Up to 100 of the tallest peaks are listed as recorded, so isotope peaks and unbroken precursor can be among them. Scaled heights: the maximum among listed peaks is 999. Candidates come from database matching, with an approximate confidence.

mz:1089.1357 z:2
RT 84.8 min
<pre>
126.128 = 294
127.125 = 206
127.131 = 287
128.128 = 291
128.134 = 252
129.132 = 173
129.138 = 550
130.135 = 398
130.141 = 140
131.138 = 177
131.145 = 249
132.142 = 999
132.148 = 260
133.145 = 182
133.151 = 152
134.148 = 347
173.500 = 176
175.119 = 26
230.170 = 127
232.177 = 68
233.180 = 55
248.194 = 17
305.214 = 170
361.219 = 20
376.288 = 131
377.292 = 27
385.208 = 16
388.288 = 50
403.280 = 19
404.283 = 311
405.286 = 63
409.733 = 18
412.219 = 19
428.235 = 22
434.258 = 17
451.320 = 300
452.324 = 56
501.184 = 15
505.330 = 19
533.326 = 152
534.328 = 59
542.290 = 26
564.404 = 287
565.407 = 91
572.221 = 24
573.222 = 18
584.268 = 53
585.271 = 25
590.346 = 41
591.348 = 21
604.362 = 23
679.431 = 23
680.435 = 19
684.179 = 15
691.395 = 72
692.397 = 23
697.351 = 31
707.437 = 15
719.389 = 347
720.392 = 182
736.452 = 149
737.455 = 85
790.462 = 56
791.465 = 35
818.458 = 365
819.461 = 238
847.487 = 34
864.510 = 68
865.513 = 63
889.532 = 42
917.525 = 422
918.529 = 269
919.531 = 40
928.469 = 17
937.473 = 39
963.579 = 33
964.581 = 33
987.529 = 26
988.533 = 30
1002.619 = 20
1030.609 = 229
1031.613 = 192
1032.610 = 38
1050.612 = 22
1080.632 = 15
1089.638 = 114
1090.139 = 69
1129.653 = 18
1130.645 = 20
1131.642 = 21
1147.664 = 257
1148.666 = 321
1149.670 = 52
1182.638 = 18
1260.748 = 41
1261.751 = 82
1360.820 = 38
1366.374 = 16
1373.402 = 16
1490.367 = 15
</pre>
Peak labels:
m/z 451.320: y1 +K[TMTpro]
m/z 564.404: y2 +L
m/z 679.431: y3 +D
m/z 736.452: y4 +G
m/z 864.510: y5 +Q
m/z 963.579: y6 +V
m/z 1050.612: y7 +S
m/z 1147.664: y8 +P
m/z 1260.748: y9 +L
m/z 404.283: b1 +[TMTpro]-V
m/z 533.326: b2 +E
m/z 590.346: b3 +G
m/z 719.389: b4 +E
m/z 818.458: b5 +V
m/z 917.525: b6 +V
m/z 1030.609: b7 +L
m/z 847.487: y5-17
m/z 1129.653: y8-18
m/z 1130.645: y8-17
m/z 376.288: a1
m/z 505.330: a2
m/z 691.395: a4
m/z 790.462: a5
m/z 889.532: a6
m/z 1002.619: a7
m/z 1080.632: parent-17^2
m/z 385.208: int(GEVV)
m/z 412.219: int(PSVQ)
m/z 584.268: int(PSVQGD)
m/z 305.214: tag ion
m/z 126.128: reporter
m/z 127.125: reporter
m/z 127.131: reporter
m/z 128.128: reporter
m/z 128.134: reporter
m/z 129.132: reporter
m/z 129.138: reporter
m/z 130.135: reporter
m/z 130.141: reporter
m/z 131.138: reporter
m/z 131.145: reporter
m/z 132.142: reporter
m/z 132.148: reporter
m/z 133.145: reporter
m/z 133.151: reporter
m/z 134.148: reporter
m/z 377.292: a1 M+1
m/z 405.286: b1 M+1
m/z 452.324: y1 M+1
m/z 534.328: b2 M+1
m/z 565.407: y2 M+1
m/z 585.271: int(PSVQGD) M+1
m/z 591.348: b3 M+1
m/z 680.435: y3 M+1
m/z 692.397: a4 M+1
m/z 720.392: b4 M+1
m/z 737.455: y4 M+1
m/z 791.465: a5 M+1
m/z 819.461: b5 M+1
m/z 865.513: y5 M+1
m/z 918.529: b6 M+1
m/z 919.531: b6 M+2
m/z 964.581: y6 M+1
m/z 1031.613: b7 M+1
m/z 1032.610: b7 M+2
m/z 1131.642: y8-17 M+1
m/z 1148.666: y8 M+1
m/z 1149.670: y8 M+2
Top candidate: [TMTpro]-VEGEVVLPSVQGDLK[TMTpro]
Match confidence: near certain, 99%
Runners-up: none found
Elemental formula: C85[13C]14H167N19[15N]4O30; Monoisotopic mass: 2176.2600 Da; Precursor error: -1.5 ppm; Explained intensity: 89%; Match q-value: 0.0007; Neutral mass: 2176.257 Da

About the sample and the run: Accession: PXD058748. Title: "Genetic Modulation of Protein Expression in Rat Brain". The sample material stems from Rattus norvegicus. Sample details: material: whole brain. Proteins were subjected to digestion with trypsin. The instrument in this experiment was Orbitrap Fusion; ions were fragmented by HCD.